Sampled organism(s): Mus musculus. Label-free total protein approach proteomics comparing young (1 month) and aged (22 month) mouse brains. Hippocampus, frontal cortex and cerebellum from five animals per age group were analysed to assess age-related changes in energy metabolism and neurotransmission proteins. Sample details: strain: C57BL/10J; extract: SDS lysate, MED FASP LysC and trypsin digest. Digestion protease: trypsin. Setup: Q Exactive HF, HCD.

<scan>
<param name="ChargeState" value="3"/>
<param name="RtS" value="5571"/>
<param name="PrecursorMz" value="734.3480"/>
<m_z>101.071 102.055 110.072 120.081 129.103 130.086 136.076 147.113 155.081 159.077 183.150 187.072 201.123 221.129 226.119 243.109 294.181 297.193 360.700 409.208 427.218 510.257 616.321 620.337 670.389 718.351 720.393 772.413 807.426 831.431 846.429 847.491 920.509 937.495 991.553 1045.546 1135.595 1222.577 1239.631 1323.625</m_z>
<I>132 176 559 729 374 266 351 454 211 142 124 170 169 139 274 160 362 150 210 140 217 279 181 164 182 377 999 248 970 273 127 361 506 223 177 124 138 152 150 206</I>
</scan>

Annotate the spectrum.
y1 +K at 147.11; y2 +F at 294.18; y3 +D at 409.21; y4 +T at 510.26; y6 +PI at 720.39; y6++ at 360.70; y7 +S at 807.43; y8 +L at 920.51; y9 +A at 991.55; y11 +GS at 1135.60; b2 +GE at 187.07; y1-H2O at 129.10; y1-NH3 at 130.09; a2 at 159.08; int LS at 201.12; int NQ at 243.11; int PITD at 427.22; immonium Q at 101.07; immonium E at 102.06; immonium F at 120.08

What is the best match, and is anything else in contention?
GENQGQTFTCGSALSPITDFK - very strong, 99%

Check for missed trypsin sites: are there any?
The peptide contains none.

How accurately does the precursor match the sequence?
Taking 734.3442 as the calculated m/z, the error equals +5.2 ppm.

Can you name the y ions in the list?
y1, y2, y3, y4, y6, y7, y8, y9 and y11.